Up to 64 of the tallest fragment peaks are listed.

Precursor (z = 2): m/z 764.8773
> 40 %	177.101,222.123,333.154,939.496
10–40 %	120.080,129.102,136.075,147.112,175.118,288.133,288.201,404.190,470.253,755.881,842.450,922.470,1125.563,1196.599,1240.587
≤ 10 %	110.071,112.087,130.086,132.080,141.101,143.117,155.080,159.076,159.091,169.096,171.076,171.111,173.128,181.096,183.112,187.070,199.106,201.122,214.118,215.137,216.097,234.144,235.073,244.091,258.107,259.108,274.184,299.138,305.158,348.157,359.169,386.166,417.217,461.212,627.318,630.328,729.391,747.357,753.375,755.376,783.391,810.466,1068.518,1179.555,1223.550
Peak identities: y1 +R = 175.118 | y4 +GAN = 417.217 | y8 = 842.450 | y9 +P = 939.496 | y9^2+ = 470.253 | y11 +GE = 1125.563 | y12 +A = 1196.599 | b2 +(+57.02)-FQ = 333.154 | b3 +A = 404.190 | b4 +G = 461.212 | b12 = 1240.587 | y6-17 = 627.318 | y9-17 = 922.470 | y12-17 = 1179.555 | b12-17 = 1223.550 | a1 = 177.101 | a2 = 305.158 | p-18^2+ = 755.881 | internal-LG-28 = 143.117 | internal-GE-28 = 159.076 | internal-LG = 171.111 | internal-PT-18 = 181.096 | internal-GE = 187.070 | internal-PT = 199.106 | internal-TN = 216.097 | internal-AGE = 258.107 | internal-QAGE = 386.166 | imm. R-17 = 112.087 | imm. F = 120.080
Possible sequences:
1. (+57.02)-FQAGEPPTNLGANR (0.70)

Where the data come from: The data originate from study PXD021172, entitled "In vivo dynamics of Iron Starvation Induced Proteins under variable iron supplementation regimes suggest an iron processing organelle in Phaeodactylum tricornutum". Derived from Phaeodactylum tricornutum. Experimental condition: material: cells. Digested with trypsin. Instrument = Q Exactive Plus.